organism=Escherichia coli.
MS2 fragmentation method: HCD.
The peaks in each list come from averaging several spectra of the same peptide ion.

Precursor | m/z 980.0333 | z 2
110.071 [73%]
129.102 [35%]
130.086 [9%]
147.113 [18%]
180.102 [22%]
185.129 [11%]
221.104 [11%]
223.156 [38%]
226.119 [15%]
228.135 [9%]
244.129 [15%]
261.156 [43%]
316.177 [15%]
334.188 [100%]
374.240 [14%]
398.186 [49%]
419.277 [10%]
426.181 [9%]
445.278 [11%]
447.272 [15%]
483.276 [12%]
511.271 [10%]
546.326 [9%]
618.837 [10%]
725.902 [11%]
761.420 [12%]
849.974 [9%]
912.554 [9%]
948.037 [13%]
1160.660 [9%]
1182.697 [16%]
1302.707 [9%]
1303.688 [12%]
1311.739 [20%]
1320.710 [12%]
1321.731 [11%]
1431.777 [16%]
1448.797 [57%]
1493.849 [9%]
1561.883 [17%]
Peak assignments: 147.113 = y1+; 261.156 = y2+; 374.240 = y3+; 445.278 = y4+; 546.326 = y5+; 912.554 = y9+; 1182.697 = y11+; 1311.739 = y12+; 1448.797 = y13+; 1561.883 = y14+; 398.186 = b3+; 511.271 = b4+; 129.102 = y1-H2O+; 130.086 = y1-NH3+; 244.129 = y2-NH3+; 1431.777 = y13-NH3+; 334.188 = b3-CH4SO+; 447.272 = b4-CH4SO+; 483.276 = a4+; 948.037 = parent-CH4SO++; 185.129 = int. AL; 228.135 = int. LN; 110.071 = H immonium
Candidate: LM(ox)HIHENRPGVLTALNK
Chance of being right: 0.99
Elemental formula: C85H143N27O24S
Backbone bonds with an ion: 10 of 16
Source protein: D-3-phosphoglycerate dehydrogenase (serA, P0A9T0)
Order taken from the database: L1-H3, N7-R8, P9-L12